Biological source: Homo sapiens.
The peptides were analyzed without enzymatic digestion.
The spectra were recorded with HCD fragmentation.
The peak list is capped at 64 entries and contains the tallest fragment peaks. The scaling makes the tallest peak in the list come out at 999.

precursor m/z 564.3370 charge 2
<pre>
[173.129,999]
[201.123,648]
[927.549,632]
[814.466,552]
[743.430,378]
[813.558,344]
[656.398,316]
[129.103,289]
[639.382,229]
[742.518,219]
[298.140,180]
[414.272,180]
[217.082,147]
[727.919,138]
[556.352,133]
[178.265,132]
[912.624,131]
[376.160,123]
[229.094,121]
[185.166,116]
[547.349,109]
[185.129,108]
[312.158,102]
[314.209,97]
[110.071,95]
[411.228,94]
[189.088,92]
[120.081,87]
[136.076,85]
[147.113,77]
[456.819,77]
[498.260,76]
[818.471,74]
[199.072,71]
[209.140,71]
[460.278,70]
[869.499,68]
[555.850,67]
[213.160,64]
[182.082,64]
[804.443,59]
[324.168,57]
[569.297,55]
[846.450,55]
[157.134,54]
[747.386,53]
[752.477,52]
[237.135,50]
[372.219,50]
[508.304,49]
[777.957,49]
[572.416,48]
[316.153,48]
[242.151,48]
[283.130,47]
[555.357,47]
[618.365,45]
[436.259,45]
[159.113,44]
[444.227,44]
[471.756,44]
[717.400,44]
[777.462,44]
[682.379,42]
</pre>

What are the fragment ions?
- 147.113: y1 +K
- 460.278: y4 +DVV
- 656.398: y6 +PV
- 743.430: y7 +S
- 372.219: y7++
- 814.466: y8 +A
- 927.549: y9 +I
- 201.123: b2 +TV
- 314.209: b3 +I
- 129.103: y1-H2O
- 173.129: a2
- 157.134: internal IA-CO
- 185.129: internal IA
- 185.166: internal VI-CO
- 213.160: internal VI
- 312.158: internal PVD

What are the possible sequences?
- TVIASPVDVVK [99%]

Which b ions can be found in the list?
b2 and b3.

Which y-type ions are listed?
y1, y4, y6, y7, y8 and y9.